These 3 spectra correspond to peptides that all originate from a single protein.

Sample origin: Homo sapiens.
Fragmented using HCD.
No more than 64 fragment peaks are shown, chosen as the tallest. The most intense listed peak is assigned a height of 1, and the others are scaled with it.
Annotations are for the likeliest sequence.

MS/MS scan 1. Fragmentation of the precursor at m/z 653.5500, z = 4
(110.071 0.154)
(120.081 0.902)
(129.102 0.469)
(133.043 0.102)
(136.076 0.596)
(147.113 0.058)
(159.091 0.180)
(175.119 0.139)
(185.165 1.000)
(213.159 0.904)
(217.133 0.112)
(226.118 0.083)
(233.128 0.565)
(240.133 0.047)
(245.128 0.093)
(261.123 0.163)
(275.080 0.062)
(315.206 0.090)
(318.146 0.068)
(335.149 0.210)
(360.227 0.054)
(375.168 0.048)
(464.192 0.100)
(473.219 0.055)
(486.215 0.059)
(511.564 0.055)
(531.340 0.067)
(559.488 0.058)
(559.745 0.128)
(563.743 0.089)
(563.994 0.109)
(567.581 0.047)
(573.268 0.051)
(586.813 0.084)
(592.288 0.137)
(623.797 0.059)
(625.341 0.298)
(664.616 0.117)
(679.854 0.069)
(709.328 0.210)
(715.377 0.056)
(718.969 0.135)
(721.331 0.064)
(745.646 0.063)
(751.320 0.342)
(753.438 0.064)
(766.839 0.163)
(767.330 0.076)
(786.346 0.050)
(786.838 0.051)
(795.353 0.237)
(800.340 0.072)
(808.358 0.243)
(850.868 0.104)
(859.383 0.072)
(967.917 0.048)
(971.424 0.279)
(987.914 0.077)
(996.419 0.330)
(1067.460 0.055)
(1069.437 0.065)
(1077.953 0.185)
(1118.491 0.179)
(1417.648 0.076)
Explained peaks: 175.119 y1 +R, 335.149 y2 +C(cam), 464.192 y3 +E, 592.288 y4 +K, 721.331 y5 +E, 808.358 y6 +S, 971.424 y7 +Y, 486.215 y7++, 1118.491 y8 +F, 559.745 y8++, 623.797 y9++ +K, 1417.648 y11 +GN, 709.328 y11++, 473.219 y11+++, 766.839 y12++ +N(deam), 511.564 y12+++, 795.353 y13++ +G, 859.383 y14++ +Q, 967.917 y16++ +GC(cam), 996.419 y17++ +G, 664.616 y17+++, 1077.953 y18++ +Y, 718.969 y18+++, 751.320 y19+++ +P, 563.743 y19++++, 800.340 y20+++ +F, 213.159 b2 +VL, 360.227 b3 +F, 786.346 y13-H2O++, 786.838 y13-NH3++, 850.868 y14-NH3++, 987.914 y17-NH3++, 1069.437 y18-NH3++, 185.165 a2, 217.133 internal FP-CO, 233.128 internal PY-CO, 245.128 internal FP, 261.123 internal PY, 275.080 internal GGC(cam), 318.146 internal PYG, 375.168 internal PYGG, 120.081 imm F, 133.043 imm C(cam), 136.076 imm Y, 563.994 y19++++ 13C
Interpretation: VLFPYGGC(cam)QGN(deam)GNKFYSEKEC(cam)R - 99%

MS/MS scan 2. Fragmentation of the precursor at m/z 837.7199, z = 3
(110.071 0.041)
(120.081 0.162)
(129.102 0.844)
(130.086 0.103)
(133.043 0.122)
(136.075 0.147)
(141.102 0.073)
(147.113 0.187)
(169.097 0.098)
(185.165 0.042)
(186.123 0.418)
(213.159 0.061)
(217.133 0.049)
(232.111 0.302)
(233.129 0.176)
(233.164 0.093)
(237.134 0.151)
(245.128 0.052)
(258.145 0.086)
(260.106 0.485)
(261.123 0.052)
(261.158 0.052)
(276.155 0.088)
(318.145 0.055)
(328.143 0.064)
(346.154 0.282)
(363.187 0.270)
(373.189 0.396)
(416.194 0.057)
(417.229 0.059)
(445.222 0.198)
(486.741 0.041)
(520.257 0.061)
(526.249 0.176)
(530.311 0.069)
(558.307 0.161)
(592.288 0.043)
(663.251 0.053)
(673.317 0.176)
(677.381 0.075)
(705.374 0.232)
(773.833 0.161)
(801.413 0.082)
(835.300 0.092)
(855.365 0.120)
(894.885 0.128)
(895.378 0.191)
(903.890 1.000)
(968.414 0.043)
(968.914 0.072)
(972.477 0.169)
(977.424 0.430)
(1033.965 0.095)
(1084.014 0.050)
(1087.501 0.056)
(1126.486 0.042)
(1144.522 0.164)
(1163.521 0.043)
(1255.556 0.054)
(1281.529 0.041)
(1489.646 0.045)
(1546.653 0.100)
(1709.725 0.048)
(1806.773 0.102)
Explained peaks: 147.113 y1 +K, 276.155 y2 +E, 363.187 y3 +S, 526.249 y4 +Y, 673.317 y5 +F, 801.413 y6 +K, 972.477 y8 +GN, 486.741 y8++, 1087.501 y9 +N(deam), 1144.522 y10 +G, 1489.646 y13 +GC(cam)Q, 1546.653 y14 +G, 773.833 y14++, 1709.725 y15 +Y, 855.365 y15++, 1806.773 y16 +P, 903.890 y16++, 977.424 y17++ +F, 1033.965 y18++ +L, 1163.521 y20++ +C(cam)V, 186.123 b2 +GK, 346.154 b3 +C(cam), 445.222 b4 +V, 558.307 b5 +L, 705.374 b6 +F, 129.102 y1-H2O, 130.086 y1-NH3, 258.145 y2-H2O, 1255.556 y11-NH3, 894.885 y16-H2O++, 895.378 y16-NH3++, 968.414 y17-H2O++, 968.914 y17-NH3++, 169.097 b2-NH3, 328.143 b3-H2O, 417.229 a4, 530.311 a5, 677.381 a6, 185.165 internal VL-CO, 213.159 internal VL, 217.133 internal FP-CO, 232.111 internal C(cam)V-CO, 233.129 internal PY-CO, 233.164 internal LF-CO, 245.128 internal FP, 260.106 internal C(cam)V, 261.123 internal PY, 261.158 internal LF, 318.145 internal PYG, 373.189 internal C(cam)VL, 520.257 internal C(cam)VLF, 663.251 internal PYGGC(cam)Q, 120.081 imm F, 133.043 imm C(cam), 136.075 imm Y
Interpretation: GKC(cam)VLFPYGGC(cam)QGN(deam)GNKFYSEK - 99%

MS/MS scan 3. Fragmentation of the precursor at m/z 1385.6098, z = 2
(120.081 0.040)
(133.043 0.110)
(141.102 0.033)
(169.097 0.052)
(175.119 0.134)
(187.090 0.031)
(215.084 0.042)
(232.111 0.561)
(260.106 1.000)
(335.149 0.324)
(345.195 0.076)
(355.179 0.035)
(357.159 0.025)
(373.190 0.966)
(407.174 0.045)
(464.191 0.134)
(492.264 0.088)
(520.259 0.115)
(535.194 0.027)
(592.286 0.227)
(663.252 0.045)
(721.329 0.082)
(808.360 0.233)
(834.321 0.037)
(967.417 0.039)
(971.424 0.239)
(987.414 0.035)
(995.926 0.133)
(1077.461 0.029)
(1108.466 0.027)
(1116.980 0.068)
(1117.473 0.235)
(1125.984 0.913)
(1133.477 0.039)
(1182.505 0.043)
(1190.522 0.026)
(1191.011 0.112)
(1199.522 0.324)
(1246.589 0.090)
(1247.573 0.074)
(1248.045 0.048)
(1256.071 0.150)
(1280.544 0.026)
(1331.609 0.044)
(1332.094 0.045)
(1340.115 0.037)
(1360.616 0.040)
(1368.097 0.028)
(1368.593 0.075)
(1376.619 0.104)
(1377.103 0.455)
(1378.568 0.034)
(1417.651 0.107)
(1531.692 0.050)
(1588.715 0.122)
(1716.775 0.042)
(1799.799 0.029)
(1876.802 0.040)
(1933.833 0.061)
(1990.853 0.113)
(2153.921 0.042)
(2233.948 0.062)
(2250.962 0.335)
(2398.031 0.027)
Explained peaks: 175.119 y1 +R, 335.149 y2 +C(cam), 464.191 y3 +E, 592.286 y4 +K, 721.329 y5 +E, 808.360 y6 +S, 971.424 y7 +Y, 1246.589 y9 +KF, 1417.651 y11 +GN, 1531.692 y12 +N, 1588.715 y13 +G, 1716.775 y14 +Q, 1876.802 y15 +C(cam), 1933.833 y16 +G, 967.417 y16++, 1990.853 y17 +G, 995.926 y17++, 2153.921 y18 +Y, 1077.461 y18++, 2250.962 y19 +P, 1125.984 y19++, 2398.031 y20 +F, 1199.522 y20++, 1256.071 y21++ +L, 260.106 b2 +C(cam)V, 373.190 b3 +L, 520.259 b4 +F, 1182.505 b10, 1799.799 b16, 987.414 y17-NH3++, 2233.948 y19-NH3, 1116.980 y19-H2O++, 1117.473 y19-NH3++, 1190.522 y20-H2O++, 1191.011 y20-NH3++, 355.179 b3-H2O, 133.043 a1, 232.111 a2, 345.195 a3, 492.264 a4, 1377.103 prec-NH3++, 535.194 internal PYGGC(cam), 663.252 internal PYGGC(cam)Q, 120.081 imm F
Interpretation: C(cam)VLFPYGGC(cam)QGNGNKFYSEKEC(cam)R - 99%

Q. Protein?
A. Protein AMBP (AMBP, P02760).

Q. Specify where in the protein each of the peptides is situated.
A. GKCVLFPYGGCQGNGNKFYSEK (310-331), CVLFPYGGCQGNGNKFYSEKECR (312-334), VLFPYGGCQGNGNKFYSEKECR (313-334).

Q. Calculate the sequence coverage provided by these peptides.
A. Coverage by residue: 25 of 352 (7%).